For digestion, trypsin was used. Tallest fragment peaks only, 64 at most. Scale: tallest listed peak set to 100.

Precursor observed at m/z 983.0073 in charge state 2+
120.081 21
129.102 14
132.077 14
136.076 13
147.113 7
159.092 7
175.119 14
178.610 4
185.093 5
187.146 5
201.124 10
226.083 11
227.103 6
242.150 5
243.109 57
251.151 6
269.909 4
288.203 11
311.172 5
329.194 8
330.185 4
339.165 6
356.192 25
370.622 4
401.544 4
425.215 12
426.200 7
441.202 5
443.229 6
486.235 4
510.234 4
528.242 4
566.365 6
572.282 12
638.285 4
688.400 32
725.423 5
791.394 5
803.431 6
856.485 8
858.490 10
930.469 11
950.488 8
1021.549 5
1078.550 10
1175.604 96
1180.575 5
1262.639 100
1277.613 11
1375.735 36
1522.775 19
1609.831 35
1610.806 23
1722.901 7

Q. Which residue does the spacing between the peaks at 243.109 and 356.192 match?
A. The gap is 113.083, which matches leucine or isoleucine (L/I), residue mass 113.084.

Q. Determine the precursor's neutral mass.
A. The expression (m/z − 1.00728) × 2 evaluates to 1964.000 Da.

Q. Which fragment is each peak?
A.
120.08 → imm(F)
175.12 → y1
185.09 → int SP
201.12 → int IS
226.08 → b2-17
242.15 → int QI
243.11 → b2
288.20 → y2
339.17 → b3-17
356.19 → b3
425.22 → b4-18
426.20 → b4-17
443.23 → b4
572.28 → b5-18
688.40 → y6
803.43 → y7
950.49 → y8
1021.55 → y9
1078.55 → y10
1175.60 → y11
1262.64 → y12
1277.61 → b12
1375.74 → y13
1522.78 → y14
1609.83 → y15
1722.90 → y16

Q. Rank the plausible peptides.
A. NQISFISPGAFN(+0.98)GLTELR
P(correct): 99%

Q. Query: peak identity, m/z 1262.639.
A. The annotation at m/z 1262.639 is y12, which stands for the last 12 residues (SPGAFNGLTELR), charge 1+.